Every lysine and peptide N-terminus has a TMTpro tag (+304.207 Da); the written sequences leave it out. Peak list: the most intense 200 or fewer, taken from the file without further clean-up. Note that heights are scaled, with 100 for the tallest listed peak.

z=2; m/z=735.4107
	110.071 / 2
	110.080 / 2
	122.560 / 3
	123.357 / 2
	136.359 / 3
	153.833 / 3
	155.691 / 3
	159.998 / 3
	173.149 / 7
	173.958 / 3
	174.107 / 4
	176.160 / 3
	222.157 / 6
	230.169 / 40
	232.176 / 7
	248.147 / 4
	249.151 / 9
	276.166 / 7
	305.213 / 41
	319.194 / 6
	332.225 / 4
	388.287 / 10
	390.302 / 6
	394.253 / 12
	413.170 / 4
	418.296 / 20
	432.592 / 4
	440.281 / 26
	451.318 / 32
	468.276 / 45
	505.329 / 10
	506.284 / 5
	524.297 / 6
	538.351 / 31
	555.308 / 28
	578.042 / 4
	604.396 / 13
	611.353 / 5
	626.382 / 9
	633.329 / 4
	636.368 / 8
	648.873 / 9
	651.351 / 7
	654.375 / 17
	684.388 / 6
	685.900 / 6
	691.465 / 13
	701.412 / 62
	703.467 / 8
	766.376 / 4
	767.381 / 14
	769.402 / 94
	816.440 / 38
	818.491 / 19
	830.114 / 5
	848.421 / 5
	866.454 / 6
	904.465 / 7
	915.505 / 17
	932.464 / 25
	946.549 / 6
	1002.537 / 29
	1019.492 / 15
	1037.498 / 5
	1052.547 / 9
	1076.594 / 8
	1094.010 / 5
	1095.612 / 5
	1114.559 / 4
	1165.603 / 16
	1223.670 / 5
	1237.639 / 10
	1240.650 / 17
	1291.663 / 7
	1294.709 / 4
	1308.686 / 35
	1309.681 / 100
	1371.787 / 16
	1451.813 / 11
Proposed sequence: YSVDYSK (0.99)
Mods: only the fixed ones; Molecular formula: C55[13C]14H106N10[15N]4O20; Calculated monoisotopic mass: 1468.8059 Da; Precursor mass error: +0.7 ppm; Bond coverage: 6 of 6; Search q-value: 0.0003; Residues the ladder does not order: none
Labelled peaks:
- cleaved tag, 305.213
- a1, 440.281
- y1, 451.318
- b1, 468.276
- y2, 538.351
- b2, 555.308
- a3, 626.382
- b3-H2O, 636.368
- b3, 654.375
- y3-NH3, 684.388
- y3, 701.412
- b4, 769.402
- y4, 816.440
- a5, 904.465
- y5, 915.505
- b5, 932.464
- y6, 1002.537
- b6, 1019.492

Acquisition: Material from Mus musculus was analysed. Proteins were subjected to digestion with trypsin. Source instrument: Orbitrap Fusion Lumos.